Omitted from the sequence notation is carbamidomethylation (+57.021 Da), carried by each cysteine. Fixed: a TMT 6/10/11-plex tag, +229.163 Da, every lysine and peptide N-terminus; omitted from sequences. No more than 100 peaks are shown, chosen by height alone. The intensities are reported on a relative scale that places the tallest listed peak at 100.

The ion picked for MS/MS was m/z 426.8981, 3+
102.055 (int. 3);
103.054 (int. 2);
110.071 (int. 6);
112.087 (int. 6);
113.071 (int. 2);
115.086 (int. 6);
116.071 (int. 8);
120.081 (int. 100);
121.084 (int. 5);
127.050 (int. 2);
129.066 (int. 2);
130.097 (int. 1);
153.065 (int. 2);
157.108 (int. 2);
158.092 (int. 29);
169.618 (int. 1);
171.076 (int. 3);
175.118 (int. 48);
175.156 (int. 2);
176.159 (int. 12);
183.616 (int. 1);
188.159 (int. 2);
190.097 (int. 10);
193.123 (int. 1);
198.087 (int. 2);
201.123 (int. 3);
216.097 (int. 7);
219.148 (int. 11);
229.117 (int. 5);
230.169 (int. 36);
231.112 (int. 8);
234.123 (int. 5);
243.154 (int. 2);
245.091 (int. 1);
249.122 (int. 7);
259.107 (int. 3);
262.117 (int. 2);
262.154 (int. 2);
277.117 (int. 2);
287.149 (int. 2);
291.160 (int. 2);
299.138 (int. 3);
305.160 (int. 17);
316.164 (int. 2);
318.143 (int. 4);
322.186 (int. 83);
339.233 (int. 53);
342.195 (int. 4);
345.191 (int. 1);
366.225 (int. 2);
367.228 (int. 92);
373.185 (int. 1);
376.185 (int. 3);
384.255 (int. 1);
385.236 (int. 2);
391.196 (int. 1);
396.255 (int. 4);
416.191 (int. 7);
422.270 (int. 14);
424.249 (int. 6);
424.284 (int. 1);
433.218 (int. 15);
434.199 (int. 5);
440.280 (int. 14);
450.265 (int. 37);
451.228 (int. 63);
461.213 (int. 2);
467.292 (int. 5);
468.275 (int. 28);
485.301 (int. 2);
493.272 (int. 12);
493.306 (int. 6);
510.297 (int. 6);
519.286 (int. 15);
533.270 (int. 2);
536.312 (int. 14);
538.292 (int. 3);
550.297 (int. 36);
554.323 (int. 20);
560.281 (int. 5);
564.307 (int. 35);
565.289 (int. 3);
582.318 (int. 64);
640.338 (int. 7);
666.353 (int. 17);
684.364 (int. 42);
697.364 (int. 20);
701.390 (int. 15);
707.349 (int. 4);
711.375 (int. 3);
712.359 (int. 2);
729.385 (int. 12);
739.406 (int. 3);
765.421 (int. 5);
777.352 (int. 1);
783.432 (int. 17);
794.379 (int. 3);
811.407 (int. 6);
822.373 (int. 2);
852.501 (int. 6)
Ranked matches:
1. HTNFVEFR, probability 0.99
Mass error: +0.4 ppm
Matched intensity: 74%
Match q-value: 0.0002
Protein match: AP complex subunit sigma (NEMVEDRAFT_v1g101531, A7S269)
Residues: 46-53
Protein's organism: Nematostella vectensis
Observed mass: 1277.672 Da
Order taken from the database: none
Fragment matches:
102.06,E immonium
110.07,H immonium
112.09,R-NH3 immonium
120.08,F immonium
121.08,F immonium 13C
157.11,y1-H2O
158.09,y1-NH3
175.12,y1
198.09,int TN-H2O
201.12,int VE-CO
216.10,int TN
229.12,int VE
230.17,cleaved tag
234.12,int NF-CO
249.12,int EF-CO
259.11,int EF-H2O
262.12,int NF
277.12,int EF
305.16,y2-NH3
322.19,y2
339.23,a1
367.23,b1
376.19,int FVE
433.22,y3-H2O
434.20,y3-NH3
440.28,a2
450.27,b2-H2O
451.23,y3
468.28,b2
533.27,y4-NH3
550.30,y4
554.32,a3
564.31,b3-H2O
565.29,b3-NH3
582.32,b3
697.36,y5
701.39,a4
711.38,b4-H2O
712.36,b4-NH3
729.39,b4
794.38,y6-NH3
811.41,y6

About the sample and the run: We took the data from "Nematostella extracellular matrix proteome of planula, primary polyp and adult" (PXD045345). Source organism: Nematostella vectensis. Conditions of this sample: material: decellularized mesoglea (extracellular matrix). Digestion: trypsin. Instrument: Q Exactive.